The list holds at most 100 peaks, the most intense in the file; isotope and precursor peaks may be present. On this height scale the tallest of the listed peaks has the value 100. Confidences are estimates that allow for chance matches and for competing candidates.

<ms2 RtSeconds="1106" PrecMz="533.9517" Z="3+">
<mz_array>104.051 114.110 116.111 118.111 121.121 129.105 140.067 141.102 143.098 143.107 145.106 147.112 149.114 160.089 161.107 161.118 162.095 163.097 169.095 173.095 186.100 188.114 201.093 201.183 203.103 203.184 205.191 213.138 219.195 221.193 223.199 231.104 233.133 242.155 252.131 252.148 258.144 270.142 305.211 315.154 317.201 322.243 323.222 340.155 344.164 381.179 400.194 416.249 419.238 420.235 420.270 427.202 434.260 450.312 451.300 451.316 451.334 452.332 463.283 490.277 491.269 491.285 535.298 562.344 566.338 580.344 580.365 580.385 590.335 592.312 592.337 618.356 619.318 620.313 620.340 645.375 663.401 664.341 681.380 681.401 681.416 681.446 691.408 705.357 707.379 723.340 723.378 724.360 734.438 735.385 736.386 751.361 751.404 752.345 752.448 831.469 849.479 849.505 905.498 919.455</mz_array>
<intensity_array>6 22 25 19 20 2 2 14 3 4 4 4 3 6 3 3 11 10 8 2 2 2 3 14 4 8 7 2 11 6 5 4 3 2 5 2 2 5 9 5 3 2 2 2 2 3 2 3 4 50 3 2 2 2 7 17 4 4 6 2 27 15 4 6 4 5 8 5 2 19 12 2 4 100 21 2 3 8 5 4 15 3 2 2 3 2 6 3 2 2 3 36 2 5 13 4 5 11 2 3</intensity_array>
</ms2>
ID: (+304.21)-DAEMPATEK(+304.21), 99%
Modifications: an iTRAQ 8-plex tag on the N-terminus and an iTRAQ 8-plex tag on K9 | Theoretical neutral mass: 1598.8435 Da | Bond coverage: 8 of 8 | Taxon: Felis catus | Precursor neutral mass: 1598.833 Da | Order taken from the database: none
Explained peaks: b3 620.313, b1 420.235, b4 751.361, b2 491.269, reporter ion 116.111, reporter ion 114.110, reporter ion 121.121, reporter ion 118.111, a3 592.312, y1 451.316, int(PA-CO) 141.102, y4 752.448, y5 849.505, intact tag 305.211, y2 580.365, int(PA) 169.095, imm M 104.051, y2-H2O 562.344, a2 463.283, int(PAT) 270.142, y3 681.401, y3-H2O 663.401, y5-H2O 2+ 416.249, b6 919.455, y4-H2O 734.438

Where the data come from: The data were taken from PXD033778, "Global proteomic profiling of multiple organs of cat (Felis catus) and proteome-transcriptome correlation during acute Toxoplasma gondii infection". The sample material stems from Felis catus. Sample conditions: time: 7 days post-infection. Cleaved with trypsin. The experiment used TripleTOF 5600 as its mass spectrometer.